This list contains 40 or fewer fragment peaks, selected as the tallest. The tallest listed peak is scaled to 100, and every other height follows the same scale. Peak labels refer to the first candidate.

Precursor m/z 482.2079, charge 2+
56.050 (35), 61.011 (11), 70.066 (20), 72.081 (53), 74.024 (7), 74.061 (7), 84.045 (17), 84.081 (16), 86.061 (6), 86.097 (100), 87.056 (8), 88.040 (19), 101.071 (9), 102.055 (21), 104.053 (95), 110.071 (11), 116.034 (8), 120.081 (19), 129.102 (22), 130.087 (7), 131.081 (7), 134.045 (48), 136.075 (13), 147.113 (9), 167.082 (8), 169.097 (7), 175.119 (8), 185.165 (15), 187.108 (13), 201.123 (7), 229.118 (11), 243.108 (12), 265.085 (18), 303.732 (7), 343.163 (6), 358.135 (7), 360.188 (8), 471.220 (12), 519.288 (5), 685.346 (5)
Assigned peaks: 134.045 is y1 +D, 265.085 is y2 +M, 229.118 is b2 +LD, 343.163 is b3 +N, 471.220 is b4 +Q, 116.034 is y1-H2O, 201.123 is a2, 243.108 is internal NQ, 358.135 is internal DNQ, 72.081 is V immonium, 84.045 is E-H2O immonium, 86.097 is L/I immonium, 87.056 is N immonium, 88.040 is D immonium, 101.071 is Q immonium, 102.055 is E immonium, 104.053 is M immonium
Call: LDNQVEMD [confident, 98%]
PTMs: none; Chemical formula: C38H62N10O17S; Calculated mass: 962.4015 Da; Precursor mass error: -0.3 ppm; Measured neutral mass: 962.401 Da; Order not fixed by the main ion series: L1-D2, V5-E6

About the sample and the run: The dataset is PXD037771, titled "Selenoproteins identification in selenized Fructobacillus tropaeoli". The sample analysed here came from Fructobacillus tropaeoli. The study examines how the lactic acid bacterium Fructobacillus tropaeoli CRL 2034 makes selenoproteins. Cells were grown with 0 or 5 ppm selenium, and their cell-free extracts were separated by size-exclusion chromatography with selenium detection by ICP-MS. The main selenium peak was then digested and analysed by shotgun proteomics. enzyme=trypsin. Instrument: Q Exactive HF, HCD.